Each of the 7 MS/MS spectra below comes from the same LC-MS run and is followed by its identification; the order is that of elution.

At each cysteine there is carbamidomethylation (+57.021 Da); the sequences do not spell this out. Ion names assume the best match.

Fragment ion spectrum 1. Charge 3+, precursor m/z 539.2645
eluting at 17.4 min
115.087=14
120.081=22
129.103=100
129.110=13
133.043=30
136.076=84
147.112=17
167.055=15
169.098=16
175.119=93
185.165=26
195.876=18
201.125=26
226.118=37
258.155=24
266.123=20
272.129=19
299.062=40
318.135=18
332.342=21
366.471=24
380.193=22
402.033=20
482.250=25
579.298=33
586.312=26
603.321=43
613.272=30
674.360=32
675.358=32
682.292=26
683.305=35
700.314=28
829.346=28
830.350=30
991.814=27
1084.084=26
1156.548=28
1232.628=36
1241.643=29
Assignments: 175.119 = y1 +R | 603.321 = y5 | 674.360 = y6 +A | 266.123 = b2 +HQ | 613.272 = b5 +AFE | 829.346 = b7 +SE | 682.292 = b6-H2O | 120.081 = Imm-F
ID: HQAFESEIAANKDR
Probability correct: 0.99
Elemental formula: C68H106N22O24
Calculated monoisotopic mass: 1614.7750 Da
Matched intensity: 24%
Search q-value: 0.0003
Measured neutral mass: 1614.772 Da

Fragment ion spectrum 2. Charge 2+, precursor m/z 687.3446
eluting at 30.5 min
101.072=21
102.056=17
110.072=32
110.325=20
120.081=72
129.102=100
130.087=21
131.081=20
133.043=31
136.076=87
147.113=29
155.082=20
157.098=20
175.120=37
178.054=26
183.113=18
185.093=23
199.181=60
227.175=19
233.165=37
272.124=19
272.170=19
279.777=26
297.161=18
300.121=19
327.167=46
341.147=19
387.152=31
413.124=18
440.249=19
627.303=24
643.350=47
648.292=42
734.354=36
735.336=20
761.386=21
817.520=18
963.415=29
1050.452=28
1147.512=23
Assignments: 175.120 = y1 +R | 648.292 = y5 | 761.386 = y6 +I | 963.415 = y8 +SD | 1050.452 = y9 +S | 1147.512 = y10 +P | 227.175 = b2 +II | 199.181 = a2 | 272.124 = internal PSS | 387.152 = internal PSSD
ID: IIPSSDINMNNR
Probability correct: 0.99
Elemental formula: C56H96N18O20S
Calculated monoisotopic mass: 1372.6769 Da
Matched intensity: 25%
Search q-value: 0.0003
Measured neutral mass: 1372.675 Da

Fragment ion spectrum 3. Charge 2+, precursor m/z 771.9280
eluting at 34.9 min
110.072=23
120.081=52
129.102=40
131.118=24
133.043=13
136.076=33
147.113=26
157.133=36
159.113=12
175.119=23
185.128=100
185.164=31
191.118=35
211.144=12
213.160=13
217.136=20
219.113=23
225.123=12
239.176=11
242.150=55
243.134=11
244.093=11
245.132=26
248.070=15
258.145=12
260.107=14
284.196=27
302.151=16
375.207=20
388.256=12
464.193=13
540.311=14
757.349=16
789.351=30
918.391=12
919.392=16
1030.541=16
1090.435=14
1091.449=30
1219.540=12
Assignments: 147.113 = y1 +K | 388.256 = y3 +IQ | 1030.541 = y9 | 242.150 = b2 +LQ | 129.102 = y1-H2O | 258.145 = y2-NH3 | 225.123 = b2-NH3
ID: LQASITENNAIIQK
Probability correct: 0.90
Elemental formula: C66H115N19O23
Calculated monoisotopic mass: 1541.8413 Da
Matched intensity: 19%
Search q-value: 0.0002
Measured neutral mass: 1541.841 Da

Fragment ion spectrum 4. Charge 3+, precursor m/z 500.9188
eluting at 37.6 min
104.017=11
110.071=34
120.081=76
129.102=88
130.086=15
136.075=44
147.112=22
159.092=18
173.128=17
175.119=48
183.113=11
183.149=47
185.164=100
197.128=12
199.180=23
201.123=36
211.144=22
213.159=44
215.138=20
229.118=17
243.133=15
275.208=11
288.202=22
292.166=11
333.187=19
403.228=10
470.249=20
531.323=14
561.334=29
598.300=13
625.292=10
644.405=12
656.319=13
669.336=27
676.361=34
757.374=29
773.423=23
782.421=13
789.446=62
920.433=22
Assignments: 147.112 = y1 +K | 275.208 = y2 +K | 598.300 = y4 +CY | 669.336 = y5 +A | 782.421 = y6 +I | 129.102 = y1-H2O | 130.086 = y1-NH3 | 136.075 = Imm-Y
ID: M[Oxidation]SLELEIACYKK
Probability correct: 0.90
Elemental formula: C65H109N15O21S2
Calculated monoisotopic mass: 1499.7364 Da
Matched intensity: 21%
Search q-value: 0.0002
Measured neutral mass: 1499.735 Da

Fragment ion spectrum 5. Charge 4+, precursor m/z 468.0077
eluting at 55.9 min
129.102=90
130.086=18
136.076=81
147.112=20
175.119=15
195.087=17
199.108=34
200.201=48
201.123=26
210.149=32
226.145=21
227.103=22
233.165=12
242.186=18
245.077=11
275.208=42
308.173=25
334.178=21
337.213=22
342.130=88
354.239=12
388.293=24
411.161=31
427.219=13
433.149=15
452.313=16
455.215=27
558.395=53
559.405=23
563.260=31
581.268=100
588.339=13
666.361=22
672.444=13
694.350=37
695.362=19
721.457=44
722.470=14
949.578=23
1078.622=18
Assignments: 147.112 = y1 +K | 275.208 = y2 +K | 388.293 = y3 +I | 558.395 = y5 +GL | 721.457 = y6 +Y | 949.578 = y8 +DL | 1078.622 = y9 +E | 588.339 = y10++ +P | 308.173 = b3 +LGH | 581.268 = b6 +GTD | 694.350 = b7 +L | 129.102 = y1-H2O | 130.086 = y1-NH3 | 563.260 = b6-H2O | 666.361 = a7 | 195.087 = internal GH | 199.108 = internal PE-CO | 227.103 = internal PE | 242.186 = internal IK | 245.077 = internal ED | 334.178 = internal LYG | 342.130 = internal PED | 411.161 = internal HGTD | 427.219 = internal TDLP | 455.215 = internal DLPE | 136.076 = Imm-Y
ID: LGHGTDLPEDLYGLIKK
Probability correct: 0.99
Elemental formula: C85H137N21O26
Calculated monoisotopic mass: 1868.0044 Da
Matched intensity: 76%
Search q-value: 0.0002
Measured neutral mass: 1868.002 Da

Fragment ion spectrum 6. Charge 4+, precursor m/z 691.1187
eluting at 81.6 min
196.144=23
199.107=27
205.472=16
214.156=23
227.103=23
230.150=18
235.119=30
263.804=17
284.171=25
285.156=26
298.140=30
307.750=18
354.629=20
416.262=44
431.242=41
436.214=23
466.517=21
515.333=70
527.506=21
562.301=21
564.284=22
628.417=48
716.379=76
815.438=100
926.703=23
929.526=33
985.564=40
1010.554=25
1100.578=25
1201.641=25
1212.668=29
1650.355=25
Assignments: 284.171 = y2 +HK | 431.242 = y3 +F | 716.379 = y6 +GLD | 815.438 = y7 +V | 1212.668 = y11 | 1100.578 = y20++ | 562.301 = b5 | 285.156 = internal LGN | 298.140 = internal PEA
ID: LVDPHLTSFEPEALGNLIVGLDFHK
Probability correct: 0.90
Elemental formula: C128H197N31O37
Calculated monoisotopic mass: 2760.4487 Da
Matched intensity: 37%
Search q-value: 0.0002
Measured neutral mass: 2760.446 Da

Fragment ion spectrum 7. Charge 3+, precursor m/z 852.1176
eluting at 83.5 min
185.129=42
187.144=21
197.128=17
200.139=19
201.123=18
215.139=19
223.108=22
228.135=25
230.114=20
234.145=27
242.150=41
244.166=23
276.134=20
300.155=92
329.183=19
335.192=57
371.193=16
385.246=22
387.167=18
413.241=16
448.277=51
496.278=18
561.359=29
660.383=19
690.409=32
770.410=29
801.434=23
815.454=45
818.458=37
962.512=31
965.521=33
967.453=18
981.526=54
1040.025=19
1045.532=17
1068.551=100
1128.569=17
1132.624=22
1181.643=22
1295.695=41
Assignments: 234.145 = y2 +SK | 335.192 = y3 +T | 448.277 = y4 +L | 561.359 = y5 +L | 690.409 = y6 +E | 818.458 = y7 +Q | 981.526 = y8 +Y | 1068.551 = y9 +S | 1181.643 = y10 +L | 1295.695 = y11 +N | 185.129 = b2 +LA | 300.155 = b3 +D | 413.241 = b4 +L | 770.410 = b7 +TQQ | 1045.532 = b9 +FQ | 801.434 = y7-NH3 | 496.278 = b5-H2O | 1128.569 = b10-H2O | 385.246 = a4 | 187.144 = internal LT-CO | 197.128 = internal LT-H2O | 200.139 = internal LN-CO | 201.123 = internal LS | 215.139 = internal LT | 228.135 = internal LN | 230.114 = internal TQ | 276.134 = internal QF | 329.183 = internal TLN | 371.193 = internal QEL
ID: LADLTQQFQTLNLSYQELLTSK
Probability correct: 0.99
Elemental formula: C114H184N28O38
Calculated monoisotopic mass: 2553.3326 Da
Matched intensity: 76%
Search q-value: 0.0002
Measured neutral mass: 2553.331 Da
Likely also present: GHAAPILYAAWAEAGLFPESELLK, 3+, precursor 852.11. Ions: 660.383 = b7 | 815.454 = y7 | 965.521 = b10 | 1132.624 = y10

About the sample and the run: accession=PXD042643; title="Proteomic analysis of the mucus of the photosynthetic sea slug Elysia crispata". Sampled organism(s): Elysia crispata. Mucus extracted in Tris/urea/SDS buffer, reduced, alkylated, acetone-precipitated; SDS-PAGE, in-gel trypsin digestion; nanoLC (EASY-Spray C18, 120 min gradient) on Q Exactive Orbitrap MS/MS. Protein cleavage by trypsin. Data were collected with HCD fragmentation on Q Exactive.